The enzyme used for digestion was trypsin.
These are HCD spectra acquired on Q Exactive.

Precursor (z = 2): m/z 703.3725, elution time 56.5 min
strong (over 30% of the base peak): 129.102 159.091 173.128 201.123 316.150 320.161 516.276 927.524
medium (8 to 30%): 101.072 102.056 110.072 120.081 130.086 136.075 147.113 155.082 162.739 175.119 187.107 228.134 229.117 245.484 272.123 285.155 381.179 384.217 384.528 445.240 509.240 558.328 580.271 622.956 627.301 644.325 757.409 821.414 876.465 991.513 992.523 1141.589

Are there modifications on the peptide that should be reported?
Yes, record oxidation on M13.

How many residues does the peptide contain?
A total of 14 residues.

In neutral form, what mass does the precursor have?
The m/z less the proton mass (1.00728), all multiplied by 2, is 1404.730 Da.

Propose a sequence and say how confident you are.
SLDVGLLQAGASM(ox)K - 99%

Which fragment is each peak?
101.072 (immonium Q), 129.102 (y1-H2O), 130.086 (y1-NH3), 147.113 (y1), 173.128 (a2), 201.123 (b2), 272.123 (internal-DVG), 316.150 (b3), 381.179 (y3), 445.240 (y5-CH4SO), 509.240 (y5), 516.276 (y6-CH4SO), 580.271 (y6), 821.414 (y8), 927.524 (y10-CH4SO), 991.513 (y10), 992.523 (y10 M+1)

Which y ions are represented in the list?
y1, y3, y5, y6, y8 and y10.

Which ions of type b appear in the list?
b2 and b3.

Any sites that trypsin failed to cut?
Missed cleavages: none.